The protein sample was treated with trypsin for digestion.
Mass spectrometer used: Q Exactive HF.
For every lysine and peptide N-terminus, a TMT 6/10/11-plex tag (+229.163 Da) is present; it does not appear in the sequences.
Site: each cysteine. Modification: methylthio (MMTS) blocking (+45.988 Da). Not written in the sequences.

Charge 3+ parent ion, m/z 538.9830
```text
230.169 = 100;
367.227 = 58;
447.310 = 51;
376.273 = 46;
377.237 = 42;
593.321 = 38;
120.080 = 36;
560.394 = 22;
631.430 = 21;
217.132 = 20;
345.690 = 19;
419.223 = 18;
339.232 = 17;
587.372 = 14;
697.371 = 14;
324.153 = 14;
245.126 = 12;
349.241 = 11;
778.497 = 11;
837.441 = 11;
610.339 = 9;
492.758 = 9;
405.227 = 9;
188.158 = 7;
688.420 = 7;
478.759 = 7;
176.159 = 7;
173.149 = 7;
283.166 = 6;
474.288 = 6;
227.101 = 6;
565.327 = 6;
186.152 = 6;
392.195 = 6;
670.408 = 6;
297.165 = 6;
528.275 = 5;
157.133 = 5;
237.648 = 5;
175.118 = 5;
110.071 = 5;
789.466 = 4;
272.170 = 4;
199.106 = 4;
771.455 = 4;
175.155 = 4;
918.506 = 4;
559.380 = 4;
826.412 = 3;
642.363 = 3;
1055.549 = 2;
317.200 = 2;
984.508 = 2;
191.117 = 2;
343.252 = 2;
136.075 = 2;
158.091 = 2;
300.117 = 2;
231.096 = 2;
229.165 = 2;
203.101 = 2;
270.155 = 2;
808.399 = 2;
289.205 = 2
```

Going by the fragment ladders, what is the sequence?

Since the precursor at m/z 538.9830 has charge 3+, its neutral mass is 1613.927 Da.

y series, read from the C-terminus, starting from water plus a proton (19.018):
y1 376.273: +357.255 = K(+229.16)
y2 447.310: +71.037 = A
y3 560.394: +113.084 = L/I
y4 631.430: +71.036 = A
y5 778.497: +147.067 = F
Mass difference, last y ion to MH+: 836.44 = residues not identified by this step

We read the b series from the N-terminus, starting from a proton (1.007):
b1 367.227: +366.220 = H with the terminal +229.16
b3 593.321: +226.094 = a gap consistent with E + P
b5 837.441: +244.120 = a gap consistent with F + P, or L/I + M
b6 984.508: +147.067 = F
b7 1055.549: +71.041 = A
Subtracting water and the last b ion from MH+: 541.37 = residues not identified by this step

That gives H[226.094 Da][244.120 Da]FALAK; these steps do not settle the rest. L stands for leucine or isoleucine, which have the same mass.

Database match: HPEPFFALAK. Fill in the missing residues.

- PE: calculated 226.095, observed 226.094
- PF: calculated 244.121, observed 244.120
Total: 1613.934 Da calculated, 1613.927 Da from the precursor.

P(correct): 99%
Peak assignments: 110.071: H immonium | 120.080: F immonium | 199.106: internal PE-CO | 217.132: internal PF-CO | 227.101: internal PE | 230.169: cleaved tag | 245.126: internal PF | 297.165: b3++ | 324.153: internal PEP | 339.232: a1 | 345.690: b4++ | 367.227: b1 | 376.273: y1 | 392.195: internal PFF | 419.223: b5++ | 447.310: y2 | 492.758: b6++ | 528.275: b7++ | 560.394: y3 | 565.327: a3 | 593.321: b3 | 631.430: y4 | 778.497: y5 | 837.441: b5 | 984.508: b6 | 1055.549: b7